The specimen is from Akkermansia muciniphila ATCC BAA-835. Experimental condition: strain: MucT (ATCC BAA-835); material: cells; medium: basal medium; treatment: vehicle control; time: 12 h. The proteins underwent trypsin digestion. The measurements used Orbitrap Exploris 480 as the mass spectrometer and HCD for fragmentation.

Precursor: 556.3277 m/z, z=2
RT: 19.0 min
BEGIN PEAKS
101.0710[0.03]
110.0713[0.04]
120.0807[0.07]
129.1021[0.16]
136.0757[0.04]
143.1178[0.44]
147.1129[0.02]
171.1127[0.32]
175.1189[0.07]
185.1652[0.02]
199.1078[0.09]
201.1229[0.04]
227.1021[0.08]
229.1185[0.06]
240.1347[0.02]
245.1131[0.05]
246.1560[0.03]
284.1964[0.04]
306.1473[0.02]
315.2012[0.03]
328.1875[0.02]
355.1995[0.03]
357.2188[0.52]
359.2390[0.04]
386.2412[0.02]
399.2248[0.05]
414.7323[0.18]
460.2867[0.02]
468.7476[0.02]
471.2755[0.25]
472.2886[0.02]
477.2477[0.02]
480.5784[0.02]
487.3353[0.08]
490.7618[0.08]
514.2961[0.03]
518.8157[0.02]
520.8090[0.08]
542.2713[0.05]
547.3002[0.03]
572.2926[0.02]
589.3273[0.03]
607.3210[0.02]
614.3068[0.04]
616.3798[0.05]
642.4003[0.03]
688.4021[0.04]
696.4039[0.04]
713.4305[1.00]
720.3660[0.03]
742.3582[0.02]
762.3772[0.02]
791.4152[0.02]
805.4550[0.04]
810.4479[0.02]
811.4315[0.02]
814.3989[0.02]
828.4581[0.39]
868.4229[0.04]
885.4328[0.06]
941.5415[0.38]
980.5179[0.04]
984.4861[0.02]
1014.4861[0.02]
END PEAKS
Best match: AVIDPEKIAR (near certain)
PTMs: none
Molecular formula: C49H86N14O15
Calculated monoisotopic mass: 1110.6397 Da
Backbone bonds with an ion: 9 of 9
Matched peaks:
* 175.1189 = y_1
* 246.1560 = y_2
* 359.2390 = y_3
* 487.3353 = y_4
* 616.3798 = y_5
* 713.4305 = y_6
* 357.2188 = y_6++
* 828.4581 = y_7
* 414.7323 = y_7++
* 941.5415 = y_8
* 471.2755 = y_8++
* 520.8090 = y_9++
* 171.1127 = b_2
* 284.1964 = b_3
* 399.2248 = b_4
* 696.4039 = y_6-NH3
* 810.4479 = y_7-H2O
* 811.4315 = y_7-NH3
* 143.1178 = a_2
* 199.1078 = int PE-CO
* 201.1229 = int ID-CO
* 227.1021 = int PE
* 229.1185 = int ID
* 328.1875 = int VID
* 355.1995 = int PEK
Likely interfering peptide: AHGLYPTQIVEAGKGK, 3+, precursor 556.97. Ions: y_1 147.1129, y_5 460.2867, b_5 542.2713, y_6 589.3273, y_7 688.4021